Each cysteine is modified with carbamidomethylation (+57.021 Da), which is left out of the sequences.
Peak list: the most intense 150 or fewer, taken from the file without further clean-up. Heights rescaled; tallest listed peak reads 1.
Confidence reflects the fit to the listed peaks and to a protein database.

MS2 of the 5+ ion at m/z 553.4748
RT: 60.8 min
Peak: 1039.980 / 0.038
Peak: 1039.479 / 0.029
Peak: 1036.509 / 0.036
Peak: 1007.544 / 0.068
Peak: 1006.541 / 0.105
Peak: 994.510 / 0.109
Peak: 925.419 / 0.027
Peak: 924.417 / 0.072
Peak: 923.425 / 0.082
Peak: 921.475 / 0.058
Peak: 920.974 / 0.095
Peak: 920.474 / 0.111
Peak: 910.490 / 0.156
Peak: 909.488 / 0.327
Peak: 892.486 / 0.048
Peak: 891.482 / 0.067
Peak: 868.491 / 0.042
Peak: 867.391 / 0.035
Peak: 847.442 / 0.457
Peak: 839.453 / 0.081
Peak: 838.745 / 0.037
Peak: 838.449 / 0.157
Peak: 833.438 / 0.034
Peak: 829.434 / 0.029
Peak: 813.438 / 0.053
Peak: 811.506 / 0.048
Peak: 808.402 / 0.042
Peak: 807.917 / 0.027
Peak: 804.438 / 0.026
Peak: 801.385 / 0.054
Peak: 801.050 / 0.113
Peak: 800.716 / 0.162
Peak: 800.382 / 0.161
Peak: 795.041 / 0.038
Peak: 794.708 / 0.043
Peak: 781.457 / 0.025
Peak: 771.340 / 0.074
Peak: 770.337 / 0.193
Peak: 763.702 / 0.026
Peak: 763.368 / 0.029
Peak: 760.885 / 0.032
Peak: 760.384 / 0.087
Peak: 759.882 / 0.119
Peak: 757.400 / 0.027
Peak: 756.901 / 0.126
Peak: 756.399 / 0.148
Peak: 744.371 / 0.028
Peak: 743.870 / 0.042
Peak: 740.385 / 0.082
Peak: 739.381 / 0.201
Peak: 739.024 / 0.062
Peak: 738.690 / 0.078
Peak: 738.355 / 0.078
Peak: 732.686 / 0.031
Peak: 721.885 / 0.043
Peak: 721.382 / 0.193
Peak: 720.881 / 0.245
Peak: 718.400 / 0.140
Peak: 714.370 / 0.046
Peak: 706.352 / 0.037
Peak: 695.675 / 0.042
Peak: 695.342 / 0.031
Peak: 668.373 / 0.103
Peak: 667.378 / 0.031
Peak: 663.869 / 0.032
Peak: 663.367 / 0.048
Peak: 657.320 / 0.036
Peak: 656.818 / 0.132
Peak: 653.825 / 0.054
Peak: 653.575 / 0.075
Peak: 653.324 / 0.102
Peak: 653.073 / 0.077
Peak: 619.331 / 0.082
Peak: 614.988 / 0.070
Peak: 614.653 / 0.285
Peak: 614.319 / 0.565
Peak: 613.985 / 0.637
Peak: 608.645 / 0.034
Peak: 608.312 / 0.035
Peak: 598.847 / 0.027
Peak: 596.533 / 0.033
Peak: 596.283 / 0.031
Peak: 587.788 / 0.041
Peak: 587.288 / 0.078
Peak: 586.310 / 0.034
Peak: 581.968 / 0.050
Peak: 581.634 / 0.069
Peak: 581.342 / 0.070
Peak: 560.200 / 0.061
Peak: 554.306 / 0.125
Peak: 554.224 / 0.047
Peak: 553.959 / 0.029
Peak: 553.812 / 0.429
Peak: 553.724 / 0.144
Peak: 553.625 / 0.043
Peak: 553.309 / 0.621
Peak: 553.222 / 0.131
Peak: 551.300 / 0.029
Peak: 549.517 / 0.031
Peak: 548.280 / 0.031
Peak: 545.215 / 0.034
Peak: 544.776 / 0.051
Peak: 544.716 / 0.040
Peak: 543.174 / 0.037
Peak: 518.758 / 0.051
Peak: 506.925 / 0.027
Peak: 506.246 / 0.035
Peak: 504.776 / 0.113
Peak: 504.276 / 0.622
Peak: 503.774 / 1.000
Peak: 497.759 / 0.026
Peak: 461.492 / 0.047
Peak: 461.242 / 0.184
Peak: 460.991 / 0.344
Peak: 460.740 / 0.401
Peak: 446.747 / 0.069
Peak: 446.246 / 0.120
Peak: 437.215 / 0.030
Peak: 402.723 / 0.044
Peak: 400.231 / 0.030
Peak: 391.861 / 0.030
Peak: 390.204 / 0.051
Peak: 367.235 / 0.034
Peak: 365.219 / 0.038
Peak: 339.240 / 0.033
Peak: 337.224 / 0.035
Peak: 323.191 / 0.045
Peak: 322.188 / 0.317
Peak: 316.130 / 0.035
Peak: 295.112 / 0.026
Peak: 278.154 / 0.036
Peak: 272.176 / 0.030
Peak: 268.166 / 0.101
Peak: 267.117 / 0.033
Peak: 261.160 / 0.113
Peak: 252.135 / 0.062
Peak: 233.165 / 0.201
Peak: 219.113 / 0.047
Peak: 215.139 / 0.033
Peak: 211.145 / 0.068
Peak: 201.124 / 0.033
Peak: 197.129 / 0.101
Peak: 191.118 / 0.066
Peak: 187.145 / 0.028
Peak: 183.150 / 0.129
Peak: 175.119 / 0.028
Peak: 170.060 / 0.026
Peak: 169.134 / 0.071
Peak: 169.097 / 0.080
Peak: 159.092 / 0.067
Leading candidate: GPPLWEEDPGAKDVVHIDNEKDFR (0.99)
Mods: none
Formula: C123H183N33O40
Calculated mass: 2762.3300 Da
Mass error: +2.7 ppm
Share of listed intensity explained: 28%
Cleavages seen: 15 of 23
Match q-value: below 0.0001
Order taken from the database: G1-P3, E7-D8, G10-A11, D13-V15, N19-K21
Marked peaks:
- W immonium, 159.092
- y1, 175.119
- y3^2+, 219.113
- b3, 252.135
- y2, 322.188
- y2 M+1, 323.191
- a4, 337.224
- b4, 365.219
- y9^3+, 391.861
- y3, 437.215
- y8^2+, 518.758
- y4-NH3, 548.280
- b5, 551.300
- int WEED, 560.200
- y15^3+, 581.634
- y15^3+ M+1, 581.968
- y9^2+, 587.288
- y9^2+ M+1, 587.788
- y16^3+, 613.985
- y16^3+ M+1, 614.319
- y16^3+ M+2, 614.653
- y16^3+ M+3, 614.988
- y18^3+, 695.342
- y18^3+ M+1, 695.675
- y19^3+, 738.355
- y19^3+ M+1, 738.690
- y19^3+ M+2, 739.024
- y12^2+, 743.870
- y12^2+ M+1, 744.371
- int PLWEED, 770.337
- int PLWEED M+1, 771.340
- y20^3+, 800.382
- y20^3+ M+1, 800.716
- y20^3+ M+2, 801.050
- y20^3+ M+3, 801.385
- y13^2+, 807.917
- y6, 808.402
- y16^2+, 920.474
- y16^2+ M+1, 920.974
- y16^2+ M+2, 921.475
- y7, 923.425
- y8, 1036.509
Probable co-eluting peptide: LFEVIETEK, charge 2, m/z 554.30; its peaks: b2 261.160, b3 390.204, y4 506.246, y5 619.331, y6 718.400, y7 847.442, y8 994.510

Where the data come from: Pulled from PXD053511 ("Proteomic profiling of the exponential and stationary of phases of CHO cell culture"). The sample originates from Cricetulus griseus. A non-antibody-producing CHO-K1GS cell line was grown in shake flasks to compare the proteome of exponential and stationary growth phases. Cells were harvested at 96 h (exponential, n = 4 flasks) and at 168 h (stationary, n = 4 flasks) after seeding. Sample conditions: strain: CHO-K1GS (non-antibody producing); material: cell pellet; medium: CD FortiCHO with 4 mM L-glutamine; treatment: cycloheximide before harvest; dose: 100 µg/ml for 5 min; time: 96 h (exponential phase). The digestion used trypsin. The instrument in this experiment was Orbitrap Eclipse; ions were fragmented by HCD.